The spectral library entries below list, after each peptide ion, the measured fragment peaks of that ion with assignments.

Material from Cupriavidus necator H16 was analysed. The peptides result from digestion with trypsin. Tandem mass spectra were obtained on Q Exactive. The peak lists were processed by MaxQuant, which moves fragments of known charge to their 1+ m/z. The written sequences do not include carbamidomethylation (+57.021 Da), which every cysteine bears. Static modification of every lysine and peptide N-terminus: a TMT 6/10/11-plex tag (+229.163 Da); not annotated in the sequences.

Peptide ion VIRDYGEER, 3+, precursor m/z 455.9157
102.0558:0.081 [imm. E];
104.0537:0.054;
110.0721:0.106;
112.0878:0.195 [imm. R-17];
115.0874:0.108;
116.0714:0.119;
120.0815:0.122;
134.0770:0.035;
136.0764:0.394 [imm. Y];
147.1256:0.033;
157.1091:0.032 [y1-18];
158.0931:0.168 [y1-17];
173.1504:0.058;
174.0663:0.032;
175.1198:0.650 [y1];
186.1537:0.043;
230.1712:0.328 [intact tag];
251.0997:0.048;
269.1257:0.036;
287.1363:0.038 [y2-17];
301.2450:0.059 [a1];
304.1623:0.272 [y2];
329.2397:0.159 [b1];
344.2143:0.086;
345.1982:0.038;
347.1683:0.037;
376.2770:0.115;
385.2588:0.032;
442.3240:0.083 [b2];
459.3510:0.033;
473.3300:0.083;
490.2270:0.163 [y4];
491.2812:0.069;
516.2538:0.045;
563.3044:0.034;
581.3978:0.039 [b3-17];
598.4255:0.046 [b3];
605.3226:0.166;
605.8482:0.061;
616.4363:0.070;
631.3398:0.032;
641.4687:0.066;
653.2896:0.131 [y5];
680.3362:0.038;
696.4246:0.144 [b4-17];
713.4532:0.145 [b4];
755.3602:0.077;
756.3588:0.290;
768.3164:0.078 [y6];
885.5940:0.043;
908.4648:0.041;
910.5767:0.117;
933.5380:0.087 [b6];
1020.4752:0.037 [y8-17];
1020.6173:0.046;
1026.6736:0.042;
1034.5856:0.184 [a7];
1037.5027:0.047 [y8];
1062.5813:0.183 [b7];
1163.6263:0.078 [a8];
1191.6219:0.054 [b8];
1211.6118:0.266;
1364.8098:0.152;
1365.7306:1.000 [prec]
Probability: 99%

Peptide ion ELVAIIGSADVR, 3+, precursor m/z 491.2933
101.0721:0.028;
102.0561:0.048 [imm. E];
110.0724:0.218;
112.0881:0.047 [imm. R-17];
120.0819:0.270;
136.0768:0.075;
143.1188:0.036 [internal VA-28];
157.1348:0.031;
158.0936:0.077 [y1-17];
159.0928:0.064;
171.1139:0.040 [internal VA];
173.1510:0.077;
175.1203:0.334 [y1];
186.1546:0.036;
187.1092:0.033;
199.1822:0.045;
230.1720:0.438 [intact tag];
248.1826:0.119;
257.1625:0.055 [y2-17];
274.1893:0.785 [y2];
275.0923:0.033;
305.5338:0.037;
315.2614:0.070;
331.1263:0.042 [internal GSAD];
331.2198:0.037 [a1];
343.2569:0.187;
359.2150:0.214 [b1];
376.2781:0.190;
386.2626:0.032;
389.2168:0.029 [y3];
389.2672:0.037;
394.1907:0.039;
413.1970:0.034;
413.8751:0.051;
431.8871:0.037;
442.3261:0.039;
444.3036:0.061 [a2];
456.3419:0.081;
457.7970:0.066;
460.2551:0.029 [y4];
472.2994:0.310 [b2];
543.3736:0.084 [a3];
547.2880:0.082 [y5];
548.7571:0.035;
557.3514:0.039;
571.3681:0.501 [b3];
585.3843:0.041;
586.2970:0.041 [y6-18];
604.3079:0.506 [y6];
614.4103:0.051 [a4];
642.4056:1.000 [b4];
700.4121:0.146;
717.3923:0.214 [y7];
727.4949:0.028 [a5];
755.4902:0.234 [b5];
826.3900:0.049;
870.4020:0.029;
938.4714:0.097;
1066.5293:0.067;
1112.5349:0.111;
1148.6865:0.039;
1315.6761:0.104;
1423.7915:0.121;
1469.7949:0.242
Probability: 99%